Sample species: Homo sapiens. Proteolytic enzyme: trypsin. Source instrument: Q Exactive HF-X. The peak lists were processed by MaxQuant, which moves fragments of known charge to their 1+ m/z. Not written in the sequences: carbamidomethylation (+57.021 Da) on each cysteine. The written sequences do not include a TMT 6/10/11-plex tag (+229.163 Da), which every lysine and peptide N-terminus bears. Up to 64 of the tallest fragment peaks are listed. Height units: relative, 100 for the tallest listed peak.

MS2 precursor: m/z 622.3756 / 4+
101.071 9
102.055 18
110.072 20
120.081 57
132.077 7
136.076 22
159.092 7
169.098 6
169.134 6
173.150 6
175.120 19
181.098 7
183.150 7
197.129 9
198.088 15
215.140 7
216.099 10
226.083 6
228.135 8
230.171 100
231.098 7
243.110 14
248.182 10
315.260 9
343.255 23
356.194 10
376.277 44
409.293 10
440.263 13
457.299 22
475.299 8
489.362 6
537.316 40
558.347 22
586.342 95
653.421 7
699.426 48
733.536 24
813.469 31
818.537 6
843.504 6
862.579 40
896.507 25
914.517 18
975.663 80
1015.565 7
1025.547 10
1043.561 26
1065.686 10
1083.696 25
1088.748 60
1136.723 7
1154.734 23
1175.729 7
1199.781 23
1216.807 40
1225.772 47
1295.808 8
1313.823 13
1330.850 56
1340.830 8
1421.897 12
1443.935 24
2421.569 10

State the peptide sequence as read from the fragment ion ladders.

The precursor m/z of 622.3756 at charge 4+ translates to a neutral mass of 2485.473 Da.

The y series is read from the C-terminus and starts from water plus a proton (19.018):
y1 376.277: +357.259 = K(+229.16)
y2 733.536: +357.259 = K(+229.16)
y3 862.579: +129.043 = E
y4 975.663: +113.084 = L/I
y5 1088.748: +113.085 = L/I
y6 1216.807: +128.059 = Q
y7 1330.850: +114.043 = N
y8 1443.935: +113.085 = L/I
Subtract the last y ion from the whole peptide (MH+): 1042.55 = a gap, not read here

For the b series, read from the N-terminus and start from a proton (1.007):
b1 343.255: +342.248 = L/I with the terminal +229.16
b2 457.299: +114.044 = N
b3 586.342: +129.043 = E
b4 699.426: +113.084 = L/I
b5 813.469: +114.043 = N
b6 914.517: +101.048 = T
b7 1043.561: +129.044 = E

Sequence matched: INEINTEINQLIEKK (theoretical mass 2485.472 Da). Telling L from I takes more than these masses.

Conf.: almost certain, 99%
Peak assignments: 101.071 = Imm-Q, 102.055 = Imm-E, 198.088 = internal NT-H2O, 216.099 = internal NT, 228.135 = internal IN, 230.171 = cleaved tag, 231.098 = internal TE, 243.110 = internal NQ, 315.260 = a1, 343.255 = b1, 356.194 = internal INQ, 376.277 = y1, 457.299 = b2, 558.347 = a3, 586.342 = b3, 699.426 = b4, 733.536 = y2, 813.469 = b5, 862.579 = y3, 896.507 = b6-H2O, 914.517 = b6, 975.663 = y4, 1015.565 = a7, 1025.547 = b7-H2O, 1043.561 = b7, 1088.748 = y5, 1199.781 = y6-NH3, 1216.807 = y6, 1313.823 = y7-NH3, 1330.850 = y7, 1443.935 = y8